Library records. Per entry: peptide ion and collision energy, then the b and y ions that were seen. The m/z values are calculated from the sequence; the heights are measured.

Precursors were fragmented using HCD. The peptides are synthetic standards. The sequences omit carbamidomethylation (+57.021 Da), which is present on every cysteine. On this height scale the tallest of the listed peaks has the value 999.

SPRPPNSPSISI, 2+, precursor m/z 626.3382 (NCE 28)
1120.575; I=160 = b11,
1067.584; I=50 = y10,
1033.542; I=999 = b10,
920.458; I=719 = b9,
911.483; I=280 = y9,
833.426; I=30 = b8,
814.430; I=40 = y8,
736.374; I=809 = b7,
649.342; I=280 = b6,
603.335; I=70 = y6,
560.791; I=529 = b11++,
517.275; I=370 = b10++,
516.303; I=270 = y5,
460.733; I=360 = b9++,
417.217; I=130 = b8++,
368.690; I=120 = b7++,
341.193; I=360 = b3,
332.218; I=90 = y3,
219.134; I=999 = y2,
185.092; I=120 = b2,
132.102; I=170 = y1

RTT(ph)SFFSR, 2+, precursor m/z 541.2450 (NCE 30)
925.382; I=20 = y7,
820.339; I=100 = b6,
673.271; I=70 = b5,
643.320; I=999 = y5,
556.288; I=120 = y4,
439.170; I=100 = b3,
409.219; I=90 = y3,
262.151; I=80 = y2,
258.156; I=160 = b2,
175.119; I=240 = y1

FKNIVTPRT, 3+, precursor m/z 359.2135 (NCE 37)
573.336; I=60 = y5,
503.298; I=110 = b4,
474.267; I=699 = y4,
390.214; I=370 = b3,
373.219; I=999 = y3,
276.171; I=360 = b2,
187.113; I=50 = y3++,
120.066; I=10 = y1

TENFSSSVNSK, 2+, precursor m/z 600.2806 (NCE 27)
1098.506; I=30 = y10,
969.464; I=999 = y9,
855.421; I=410 = y8,
708.352; I=919 = y7,
621.320; I=340 = y6,
579.241; I=30 = b5,
549.757; I=20 = y10++,
534.288; I=140 = y5,
492.209; I=130 = b4,
485.235; I=80 = y9++,
447.256; I=60 = y4,
428.214; I=20 = y8++,
348.188; I=170 = y3,
345.140; I=320 = b3,
234.145; I=60 = y2,
231.098; I=849 = b2,
147.113; I=20 = y1

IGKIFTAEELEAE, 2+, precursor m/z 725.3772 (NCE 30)
1302.694; I=70 = b12,
1231.657; I=360 = b11,
1102.614; I=300 = b10,
989.530; I=699 = b9,
860.488; I=240 = b8,
731.445; I=170 = b7,
660.408; I=130 = b6,
651.851; I=70 = b12++,
616.332; I=150 = b11++,
559.360; I=240 = b5,
551.811; I=150 = b10++,
495.269; I=290 = b9++,
461.224; I=50 = y4,
412.292; I=150 = b4,
348.140; I=120 = y3,
299.208; I=140 = b3,
219.098; I=999 = y2,
171.113; I=40 = b2,
148.060; I=659 = y1

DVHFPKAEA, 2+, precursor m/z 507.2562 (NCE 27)
924.457; I=30 = b8,
799.410; I=110 = y7,
795.415; I=60 = b7,
724.378; I=40 = b6,
662.351; I=440 = y6,
596.283; I=20 = b5,
515.282; I=430 = y5,
499.230; I=260 = b4,
462.732; I=270 = b8++,
449.743; I=160 = y8++,
400.208; I=999 = y7++,
398.211; I=40 = b7++,
362.692; I=20 = b6++,
352.162; I=460 = b3,
290.135; I=40 = y3,
219.098; I=40 = y2,
215.103; I=30 = b2

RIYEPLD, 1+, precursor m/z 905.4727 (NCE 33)
772.435; I=330 = b6,
659.351; I=70 = b5,
562.298; I=999 = b4,
433.256; I=120 = b3,
344.182; I=440 = y3,
270.192; I=80 = b2,
247.129; I=60 = y2

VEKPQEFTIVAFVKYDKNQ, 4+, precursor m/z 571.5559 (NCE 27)
1242.673; I=20 = b11,
1211.642; I=30 = y10,
1112.573; I=60 = y9,
1072.567; I=40 = b9,
1041.536; I=60 = y8,
964.002; I=320 = y16++,
959.483; I=90 = b8,
915.475; I=20 = y15++,
894.468; I=60 = y7,
858.436; I=50 = b7,
851.446; I=60 = y14++,
795.400; I=130 = y6,
786.925; I=140 = y13++,
728.716; I=999 = y18+++,
713.390; I=569 = y12++,
711.367; I=200 = b6,
695.374; I=10 = b12++,
685.702; I=759 = y17+++,
667.305; I=130 = y5,
662.867; I=380 = y11++,
643.004; I=300 = y16+++,
621.840; I=40 = b11++,
606.325; I=529 = y10++,
586.322; I=40 = b10++,
582.325; I=50 = b5,
556.790; I=250 = y9++,
536.787; I=60 = b9++,
524.952; I=40 = y13+++,
521.272; I=100 = y8++,
504.241; I=40 = y4,
480.245; I=100 = b8++,
475.929; I=20 = y12+++,
447.738; I=50 = y7++,
442.247; I=30 = y11+++,
429.721; I=100 = b7++,
404.552; I=10 = y10+++,
398.203; I=60 = y6++,
389.214; I=40 = y3,
356.187; I=110 = b6++,
261.119; I=40 = y2,
229.118; I=240 = b2,
147.076; I=50 = y1

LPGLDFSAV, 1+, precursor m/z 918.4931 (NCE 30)
805.409; I=999 = y8,
801.414; I=210 = b8,
730.377; I=240 = b7,
643.345; I=360 = b6,
496.277; I=859 = b5,
381.250; I=250 = b4,
276.155; I=80 = y3,
268.166; I=919 = b3,
211.144; I=210 = b2

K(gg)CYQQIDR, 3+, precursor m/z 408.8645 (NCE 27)
822.356; I=90 = b5,
694.298; I=270 = b4,
659.347; I=200 = y5,
566.239; I=400 = b3,
531.289; I=899 = y4,
403.230; I=999 = y3,
403.176; I=589 = b2,
347.652; I=140 = b4++,
290.146; I=609 = y2,
175.119; I=509 = y1